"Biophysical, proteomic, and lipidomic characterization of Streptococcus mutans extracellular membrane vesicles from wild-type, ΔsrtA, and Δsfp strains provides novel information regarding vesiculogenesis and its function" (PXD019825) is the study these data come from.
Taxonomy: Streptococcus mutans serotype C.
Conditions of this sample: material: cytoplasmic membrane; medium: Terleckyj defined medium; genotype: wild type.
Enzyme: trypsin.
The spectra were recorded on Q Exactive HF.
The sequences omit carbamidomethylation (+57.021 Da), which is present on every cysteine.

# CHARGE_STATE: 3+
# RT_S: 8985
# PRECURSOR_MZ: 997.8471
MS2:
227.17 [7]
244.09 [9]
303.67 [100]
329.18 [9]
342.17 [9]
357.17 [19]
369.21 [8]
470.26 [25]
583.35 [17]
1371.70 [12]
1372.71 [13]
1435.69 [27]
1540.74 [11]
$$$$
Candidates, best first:
1) GADILIFDEPTAVLTPSEIQELM[Oxidation]TIMK (very low, 30%)
2) GADILIFDEPTAVLTPSEIQELMTIM[Oxidation]K (very low, 30%)
3) anything else (low, 40%)
Observed mass: 2990.519 Da
Annotated peaks (top candidate):
mz,ion
1435.69,y12
470.26,b5
357.17,b4
583.35,b6
244.09,b3
329.18,a4